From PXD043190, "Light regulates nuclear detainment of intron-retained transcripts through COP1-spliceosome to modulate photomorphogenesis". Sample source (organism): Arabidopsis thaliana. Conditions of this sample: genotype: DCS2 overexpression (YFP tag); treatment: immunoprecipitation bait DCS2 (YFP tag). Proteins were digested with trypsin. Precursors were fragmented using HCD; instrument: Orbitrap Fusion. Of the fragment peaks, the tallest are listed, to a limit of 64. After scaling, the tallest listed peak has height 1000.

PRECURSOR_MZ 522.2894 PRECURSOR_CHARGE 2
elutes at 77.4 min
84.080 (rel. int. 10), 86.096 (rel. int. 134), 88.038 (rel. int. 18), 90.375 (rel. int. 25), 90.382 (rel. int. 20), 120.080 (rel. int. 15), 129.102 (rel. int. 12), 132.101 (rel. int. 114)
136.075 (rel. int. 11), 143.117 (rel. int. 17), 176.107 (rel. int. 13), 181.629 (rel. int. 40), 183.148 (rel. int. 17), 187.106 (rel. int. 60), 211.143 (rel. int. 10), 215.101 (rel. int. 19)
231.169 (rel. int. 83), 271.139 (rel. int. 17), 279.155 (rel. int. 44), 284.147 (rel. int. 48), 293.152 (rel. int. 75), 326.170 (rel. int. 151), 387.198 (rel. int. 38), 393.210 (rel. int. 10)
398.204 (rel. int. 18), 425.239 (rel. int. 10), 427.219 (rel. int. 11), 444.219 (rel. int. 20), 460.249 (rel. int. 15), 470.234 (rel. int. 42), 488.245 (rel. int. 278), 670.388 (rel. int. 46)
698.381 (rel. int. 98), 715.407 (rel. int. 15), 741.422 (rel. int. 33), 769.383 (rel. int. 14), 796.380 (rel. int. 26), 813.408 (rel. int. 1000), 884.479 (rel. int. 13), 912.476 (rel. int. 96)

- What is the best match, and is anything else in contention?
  {"RTETPLDVL": 0.99}

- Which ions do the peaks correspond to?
  813.408 b7; 488.245 b4; 326.170 int PLD; 86.096 imm L/I; 132.101 y1; 698.381 b6; 912.476 b8; 231.169 y2; 293.152 b5^2+; 187.106 int DV-CO; 284.147 b5-H2O^2+; 670.388 a6; 470.234 b4-H2O; 387.198 b3; 796.380 b7-NH3; 215.101 int DV; 88.038 imm D; 398.204 b7-H2O^2+; 183.148 int PL-CO; 460.249 a4; 884.479 a8; 427.219 int TPLD; 425.239 int PLDV; 211.143 int PL

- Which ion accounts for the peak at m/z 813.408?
  That peak, m/z 813.408, is b7: the first 7 residues (RTETPLD), charge 1+.

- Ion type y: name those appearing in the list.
  y1 and y2.